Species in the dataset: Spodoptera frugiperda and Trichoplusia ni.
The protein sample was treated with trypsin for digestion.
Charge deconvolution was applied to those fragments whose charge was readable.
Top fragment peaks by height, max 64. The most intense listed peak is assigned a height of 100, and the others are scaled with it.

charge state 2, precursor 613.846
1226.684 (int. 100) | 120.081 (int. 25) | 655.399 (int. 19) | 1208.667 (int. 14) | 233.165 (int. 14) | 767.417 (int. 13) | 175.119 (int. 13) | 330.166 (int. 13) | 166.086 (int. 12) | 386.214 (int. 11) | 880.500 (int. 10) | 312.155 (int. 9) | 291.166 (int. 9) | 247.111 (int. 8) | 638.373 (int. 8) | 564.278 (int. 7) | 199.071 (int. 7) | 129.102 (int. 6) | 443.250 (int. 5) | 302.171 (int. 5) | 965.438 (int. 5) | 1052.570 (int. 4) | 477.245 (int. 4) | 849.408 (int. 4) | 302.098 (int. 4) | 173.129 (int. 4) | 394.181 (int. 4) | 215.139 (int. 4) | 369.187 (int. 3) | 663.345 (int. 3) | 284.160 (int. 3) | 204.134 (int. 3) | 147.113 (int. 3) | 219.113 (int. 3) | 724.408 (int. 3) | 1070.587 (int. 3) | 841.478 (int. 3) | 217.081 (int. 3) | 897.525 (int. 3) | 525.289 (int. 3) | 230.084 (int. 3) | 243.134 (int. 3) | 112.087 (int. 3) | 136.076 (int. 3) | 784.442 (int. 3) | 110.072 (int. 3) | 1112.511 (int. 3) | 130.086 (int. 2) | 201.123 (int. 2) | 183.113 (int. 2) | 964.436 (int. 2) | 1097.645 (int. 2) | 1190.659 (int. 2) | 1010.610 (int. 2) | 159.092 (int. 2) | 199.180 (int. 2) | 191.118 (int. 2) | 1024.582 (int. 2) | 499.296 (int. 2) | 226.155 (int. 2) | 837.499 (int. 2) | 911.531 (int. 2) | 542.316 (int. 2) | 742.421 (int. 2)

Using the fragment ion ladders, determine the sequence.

Precursor m/z 613.846 at 2+ works out to 1225.677 Da neutral mass.

y ions read from the C-terminal end; the starting point is water plus a proton (19.018):
y1 175.119: +156.101 = R
y3 386.214: +211.095 = a gap (could be N + P, in either order)
y4 542.316: +156.102 = R
y5 655.399: +113.083 = L/I
y6 784.442: +129.043 = E
y7 897.525: +113.083 = L/I
y8 1010.610: +113.085 = L/I
y9 1097.645: +87.035 = S
What is left from the last y ion to MH+: 129.04 = a gap consistent with E

b series (read from the N-terminus; start 1.007, a proton):
b2 217.081: +216.074 = a gap (could be D + T, or E + S, in either order)
b3 330.166: +113.085 = L/I
b4 443.250: +113.084 = L/I
b 841.478: +398.228 = a gap (residues unknown)
b 1052.570: +211.092 = a gap (could be N + P, in either order)
From the last b ion to the whole peptide (MH+, less water): 156.10 = R

Reading, N- to C-terminus: [gap 129.04]SLLELR[gap 211.092]R (unresolved stretches are given as masses). Each L may be isoleucine.

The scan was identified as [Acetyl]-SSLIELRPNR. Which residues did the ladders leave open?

129.04: [Acetyl]-S, 129.043 by calculation
211.092: PN, 211.096 by calculation
Peptide mass: 1225.678 Da (calculated).

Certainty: almost certain
Marked peaks:
112.087: imm R-NH3
175.119: y1
199.071: b2-H2O
217.081: b2
302.171: a3
312.155: b3-H2O
330.166: b3
369.187: y3-NH3
386.214: y3
443.250: b4
525.289: y4-NH3
542.316: y4
638.373: y5-NH3
655.399: y5
767.417: y6-NH3
784.442: y6
841.478: b7
880.500: y7-NH3
897.525: y7
1010.610: y8
1024.582: a9
1052.570: b9
1097.645: y9
1226.684: precursor